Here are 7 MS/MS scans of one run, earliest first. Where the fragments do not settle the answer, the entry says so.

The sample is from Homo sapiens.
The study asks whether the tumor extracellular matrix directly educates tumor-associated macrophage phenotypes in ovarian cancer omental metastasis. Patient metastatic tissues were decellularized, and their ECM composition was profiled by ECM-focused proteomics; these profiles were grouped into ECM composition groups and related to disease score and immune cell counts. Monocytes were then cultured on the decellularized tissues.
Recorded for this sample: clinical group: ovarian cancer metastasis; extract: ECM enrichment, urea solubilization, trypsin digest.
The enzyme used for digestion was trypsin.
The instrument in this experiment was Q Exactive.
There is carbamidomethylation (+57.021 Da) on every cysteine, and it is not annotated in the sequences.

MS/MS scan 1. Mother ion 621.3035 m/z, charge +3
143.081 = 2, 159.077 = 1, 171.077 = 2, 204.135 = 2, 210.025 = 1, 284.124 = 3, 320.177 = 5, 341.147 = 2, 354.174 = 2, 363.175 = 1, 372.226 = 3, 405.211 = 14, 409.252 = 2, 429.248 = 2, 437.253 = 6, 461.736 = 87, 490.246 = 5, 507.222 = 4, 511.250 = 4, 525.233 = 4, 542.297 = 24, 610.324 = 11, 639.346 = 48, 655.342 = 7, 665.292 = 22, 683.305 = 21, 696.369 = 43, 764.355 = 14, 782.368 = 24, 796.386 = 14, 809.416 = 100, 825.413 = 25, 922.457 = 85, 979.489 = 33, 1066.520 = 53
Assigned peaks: 204.135 [y(2)]; 372.226 [y(4)]; 429.248 [y(5)]; 542.297 [y(6)]; 639.346 [y(7)]; 320.177 [y(7)++]; 696.369 [y(8)]; 809.416 [y(9)]; 405.211 [y(9)++]; 922.457 [y(10)]; 461.736 [y(10)++]; 979.489 [y(11)]; 490.246 [y(11)++]; 1066.520 [y(12)]; 159.077 [b(2)]; 683.305 [b(8)]; 796.386 [b(9)]; 665.292 [b(8)-H2O]; 143.081 [int GP[Oxidation]-CO]; 171.077 [int GP[Oxidation]]; 284.124 [int GP[Oxidation]P[Oxidation]]; 341.147 [int GP[Oxidation]P[Oxidation]G]; 525.233 [int P[Oxidation]P[Oxidation]GPSG]
First choice: TGP[Oxidation]P[Oxidation]GPSGISGP[Oxidation]P[Oxidation]GPP[Oxidation]GPAGK
ID confidence: 0.35
Not ruled out: TGPP[Oxidation]GP[Oxidation]SGISGP[Oxidation]P[Oxidation]GPP[Oxidation]GPAGK 0.35

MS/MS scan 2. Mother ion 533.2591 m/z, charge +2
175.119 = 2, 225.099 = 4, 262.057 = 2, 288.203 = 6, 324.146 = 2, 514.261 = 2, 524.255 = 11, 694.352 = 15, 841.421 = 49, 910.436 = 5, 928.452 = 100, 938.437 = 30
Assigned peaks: 175.119 [y(1)]; 288.203 [y(2)]; 694.352 [y(5)]; 841.421 [y(6)]; 928.452 [y(7)]; 225.099 [b(2)]; 514.261 [y(4)-NH3]; 910.436 [y(7)-H2O]; 524.255 [prec-H2O++]
First choice: HSFYNELR
ID confidence: 0.99
Calculated mass: 1064.5039 Da
Cleavages seen: 5 of 7
Order not fixed by the main ion series: Y4-E6

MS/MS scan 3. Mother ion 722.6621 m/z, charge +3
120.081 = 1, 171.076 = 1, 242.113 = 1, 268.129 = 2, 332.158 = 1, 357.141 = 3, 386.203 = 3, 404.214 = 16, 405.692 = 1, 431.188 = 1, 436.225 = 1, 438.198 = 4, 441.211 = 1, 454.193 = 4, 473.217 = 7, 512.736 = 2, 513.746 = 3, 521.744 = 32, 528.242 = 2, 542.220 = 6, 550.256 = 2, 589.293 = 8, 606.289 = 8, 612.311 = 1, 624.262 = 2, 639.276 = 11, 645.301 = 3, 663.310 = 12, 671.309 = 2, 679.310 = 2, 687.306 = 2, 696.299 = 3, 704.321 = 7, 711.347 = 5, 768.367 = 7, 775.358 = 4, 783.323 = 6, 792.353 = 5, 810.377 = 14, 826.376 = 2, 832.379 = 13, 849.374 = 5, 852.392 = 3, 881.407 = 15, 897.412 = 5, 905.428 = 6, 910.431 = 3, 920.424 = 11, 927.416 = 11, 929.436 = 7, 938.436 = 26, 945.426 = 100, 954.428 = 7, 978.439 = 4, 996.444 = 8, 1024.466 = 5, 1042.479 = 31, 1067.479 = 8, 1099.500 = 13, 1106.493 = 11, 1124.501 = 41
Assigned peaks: 929.436 [y(10)]; 1042.479 [y(11)]; 521.744 [y(11)++]; 1099.500 [y(12)]; 550.256 [y(12)++]; 905.428 [y(20)++]; 357.141 [b(4)]; 454.193 [b(5)]; 624.262 [b(7)]; 792.353 [b(9)]; 849.374 [b(10)]; 996.444 [b(11)]; 1067.479 [b(12)]; 1124.501 [b(13)]; 1024.466 [y(11)-H2O]; 512.736 [y(11)-H2O++]; 679.310 [y(15)-NH3++]; 978.439 [b(11)-H2O]; 1106.493 [b(13)-H2O]; 242.113 [int AGP[Oxidation]]; 268.129 [int P[Oxidation]GP]; 438.198 [int P[Oxidation]GPP[Oxidation]G]; 542.220 [int P[Oxidation]GADGQ]; 120.081 [imm F]
First choice: GEP[Oxidation]GPP[Oxidation]GPAGFAGP[Oxidation]P[Oxidation]GADGQP[Oxidation]GAK
ID confidence: 0.35

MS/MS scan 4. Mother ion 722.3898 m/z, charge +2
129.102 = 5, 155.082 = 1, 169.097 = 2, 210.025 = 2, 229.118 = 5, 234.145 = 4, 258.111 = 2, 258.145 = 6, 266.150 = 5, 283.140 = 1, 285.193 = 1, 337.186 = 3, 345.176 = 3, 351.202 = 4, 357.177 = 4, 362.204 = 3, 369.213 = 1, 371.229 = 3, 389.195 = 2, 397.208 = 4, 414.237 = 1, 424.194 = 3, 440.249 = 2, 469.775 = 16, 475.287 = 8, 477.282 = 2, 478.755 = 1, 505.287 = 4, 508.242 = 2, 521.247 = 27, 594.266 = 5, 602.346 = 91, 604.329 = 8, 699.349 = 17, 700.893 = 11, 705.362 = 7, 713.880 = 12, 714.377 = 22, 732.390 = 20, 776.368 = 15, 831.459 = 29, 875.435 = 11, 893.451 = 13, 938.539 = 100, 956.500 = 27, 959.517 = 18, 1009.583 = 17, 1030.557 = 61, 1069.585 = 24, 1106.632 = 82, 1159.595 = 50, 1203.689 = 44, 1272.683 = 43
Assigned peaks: 234.145 [y(2)]; 362.204 [y(3)]; 475.287 [y(4)]; 604.329 [y(5)]; 732.390 [y(6)]; 831.459 [y(7)]; 959.517 [y(8)]; 1030.557 [y(9)]; 1159.595 [y(10)]; 1272.683 [y(11)]; 285.193 [b(2)]; 414.237 [b(3)]; 129.102 [y(1)-H2O]; 345.176 [y(3)-NH3]; 714.377 [y(6)-H2O]; 397.208 [b(3)-NH3]; 713.880 [prec-NH3++]; 357.177 [int VQE]
First choice: [Carbamyl]-KLEAQVQELQSK
ID confidence: 0.90
Calculated mass: 1442.7729 Da
Cleavages seen: 10 of 11
Taxon: Homo sapiens
Order not fixed by the main ion series: S11-K12

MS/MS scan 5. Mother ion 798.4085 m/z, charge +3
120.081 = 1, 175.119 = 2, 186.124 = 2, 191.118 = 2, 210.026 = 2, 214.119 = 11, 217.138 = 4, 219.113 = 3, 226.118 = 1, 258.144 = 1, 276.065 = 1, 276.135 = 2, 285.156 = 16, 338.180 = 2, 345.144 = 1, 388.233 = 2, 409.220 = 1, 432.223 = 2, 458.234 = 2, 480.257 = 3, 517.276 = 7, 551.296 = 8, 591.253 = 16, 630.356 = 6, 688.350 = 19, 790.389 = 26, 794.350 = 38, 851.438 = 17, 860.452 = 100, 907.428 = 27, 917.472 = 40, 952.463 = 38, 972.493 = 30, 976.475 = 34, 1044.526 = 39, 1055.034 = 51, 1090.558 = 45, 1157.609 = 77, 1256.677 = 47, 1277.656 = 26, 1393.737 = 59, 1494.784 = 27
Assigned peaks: 175.119 [y(1)]; 338.180 [y(2)]; 409.220 [y(3)]; 480.257 [y(4)]; 551.296 [y(5)]; 688.350 [y(6)]; 1044.526 [y(9)]; 1157.609 [y(10)]; 1256.677 [y(11)]; 1393.737 [y(12)]; 1494.784 [y(13)]; 860.452 [y(15)++]; 917.472 [y(16)++]; 1055.034 [y(18)++]; 1090.558 [y(19)++]; 214.119 [b(2)]; 285.156 [b(3)]; 432.223 [b(4)]; 851.438 [y(15)-H2O++]; 972.493 [y(17)-H2O++]; 186.124 [a(2)]; 191.118 [int AF-CO]; 219.113 [int AF]; 226.118 [int PQ]; 276.135 [int FQ]; 120.081 [imm F]
First choice: [Carbamyl]-AVAFQNPQTHVIENLHAAAYR
ID confidence: 0.65

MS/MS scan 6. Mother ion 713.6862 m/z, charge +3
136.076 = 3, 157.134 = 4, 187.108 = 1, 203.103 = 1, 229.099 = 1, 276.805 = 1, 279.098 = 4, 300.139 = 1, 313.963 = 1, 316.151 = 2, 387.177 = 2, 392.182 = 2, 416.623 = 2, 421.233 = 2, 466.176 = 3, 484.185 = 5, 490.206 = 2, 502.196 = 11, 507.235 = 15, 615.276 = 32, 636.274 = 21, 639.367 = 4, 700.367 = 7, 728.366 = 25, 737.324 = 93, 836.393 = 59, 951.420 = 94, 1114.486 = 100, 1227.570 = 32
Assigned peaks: 507.235 [y(4)]; 636.274 [y(5)]; 737.324 [y(6)]; 836.393 [y(7)]; 951.420 [y(8)]; 1114.486 [y(9)]; 1227.570 [y(10)]; 490.206 [y(4)-NH3]; 157.134 [a(2)]; 229.099 [int PM]; 279.098 [int YD]; 300.139 [int PMA]; 316.151 [int SDL]; 392.182 [int LYD]; 502.196 [int PMASD]; 136.076 [imm Y]
First choice: ALPMASDLLLYDVTENSMR
ID confidence: 0.90
Calculated mass: 2138.0388 Da
Cleavages seen: 7 of 18
Taxon: Homo sapiens
Order not fixed by the main ion series: A1-L9, N16-R19

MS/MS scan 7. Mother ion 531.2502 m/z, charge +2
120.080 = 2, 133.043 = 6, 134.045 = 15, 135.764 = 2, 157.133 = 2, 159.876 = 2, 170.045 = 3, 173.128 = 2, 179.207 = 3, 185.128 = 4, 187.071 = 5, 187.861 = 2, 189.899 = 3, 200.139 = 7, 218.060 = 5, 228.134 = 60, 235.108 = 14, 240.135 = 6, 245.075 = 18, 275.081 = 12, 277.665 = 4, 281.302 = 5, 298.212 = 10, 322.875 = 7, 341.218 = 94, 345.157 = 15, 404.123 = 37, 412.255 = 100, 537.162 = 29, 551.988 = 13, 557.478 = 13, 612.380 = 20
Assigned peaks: 134.045 [y(1)]; 537.162 [y(5)]; 228.134 [b(2)]; 341.218 [b(3)]; 412.255 [b(4)]; 245.075 [y(2)-H2O]; 200.139 [a(2)]; 157.133 [int LA-CO]; 185.128 [int LA]; 187.071 [int GE]; 218.060 [int CG]; 275.081 [int CGG]; 298.212 [int LLA]; 345.157 [int ALC]; 404.123 [int CGGE]; 133.043 [imm C(cam)]
First choice: [Carbamyl]-ALLALCGGED
ID confidence: 0.90
Calculated mass: 1060.4859 Da
Cleavages seen: 5 of 9
Taxon: Homo sapiens
Order not fixed by the main ion series: A1-L2, C6-E9